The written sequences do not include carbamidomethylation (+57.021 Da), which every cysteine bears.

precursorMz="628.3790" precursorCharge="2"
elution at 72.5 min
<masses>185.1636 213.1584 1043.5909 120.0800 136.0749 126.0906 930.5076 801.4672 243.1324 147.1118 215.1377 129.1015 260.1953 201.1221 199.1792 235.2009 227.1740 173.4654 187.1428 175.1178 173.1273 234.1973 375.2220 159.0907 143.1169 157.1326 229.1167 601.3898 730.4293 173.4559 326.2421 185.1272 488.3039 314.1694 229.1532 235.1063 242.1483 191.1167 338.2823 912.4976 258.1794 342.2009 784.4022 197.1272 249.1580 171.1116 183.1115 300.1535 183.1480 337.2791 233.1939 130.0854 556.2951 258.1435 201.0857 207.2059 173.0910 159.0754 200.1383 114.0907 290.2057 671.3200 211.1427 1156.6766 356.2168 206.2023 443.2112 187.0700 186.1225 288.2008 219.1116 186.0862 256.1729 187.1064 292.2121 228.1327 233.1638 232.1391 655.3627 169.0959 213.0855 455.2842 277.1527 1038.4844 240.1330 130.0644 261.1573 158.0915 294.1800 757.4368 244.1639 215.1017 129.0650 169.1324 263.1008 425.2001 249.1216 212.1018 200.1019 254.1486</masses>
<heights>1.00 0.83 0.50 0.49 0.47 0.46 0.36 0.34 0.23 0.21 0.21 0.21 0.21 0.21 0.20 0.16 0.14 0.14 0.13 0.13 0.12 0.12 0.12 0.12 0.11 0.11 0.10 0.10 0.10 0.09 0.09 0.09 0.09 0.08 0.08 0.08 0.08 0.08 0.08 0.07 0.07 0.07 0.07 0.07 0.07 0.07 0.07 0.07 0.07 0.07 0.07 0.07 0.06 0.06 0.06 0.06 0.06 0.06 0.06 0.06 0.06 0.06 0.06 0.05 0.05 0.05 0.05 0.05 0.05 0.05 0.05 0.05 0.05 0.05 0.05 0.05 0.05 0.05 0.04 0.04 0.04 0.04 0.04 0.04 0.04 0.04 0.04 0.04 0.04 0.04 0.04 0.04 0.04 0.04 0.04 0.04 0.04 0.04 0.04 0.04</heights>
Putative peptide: VLLEAELLDLK
P(correct): 0.99
Next best: n/a
Monoisotopic mass: 1254.7435 Da | Mass error: -0.0 ppm | Matched intensity: 40% | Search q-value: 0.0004 | Observed mass: 1254.743 Da | Residues the ladder does not order: none
Explained peaks: 129.1015 (y1-H2O); 130.0854 (y1-NH3); 147.1118 (y1); 185.1636 (a2); 213.1584 (b2); 260.1953 (y2); 314.1694 (int LEA); 326.2421 (b3); 342.2009 (int LLD); 356.2168 (int LLE); 375.2220 (y3); 443.2112 (int LEAE); 455.2842 (b4); 488.3039 (y4); 601.3898 (y5); 655.3627 (b6); 730.4293 (y6); 801.4672 (y7); 912.4976 (y8-H2O); 930.5076 (y8); 1043.5909 (y9); 1156.6766 (y10)

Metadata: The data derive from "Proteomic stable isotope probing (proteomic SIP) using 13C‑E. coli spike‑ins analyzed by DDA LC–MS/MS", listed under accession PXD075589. Recorded for this sample: organism: mouse gut microbiome with Escherichia coli spike-in; material: feces peptides spiked with E. coli peptides; treatment: 13C-labeled E. coli peptide spike-in; dose: 50 atom% 13C. Enzyme: trypsin. The peptide ions were fragmented by HCD; the mass spectrometer was Orbitrap Fusion.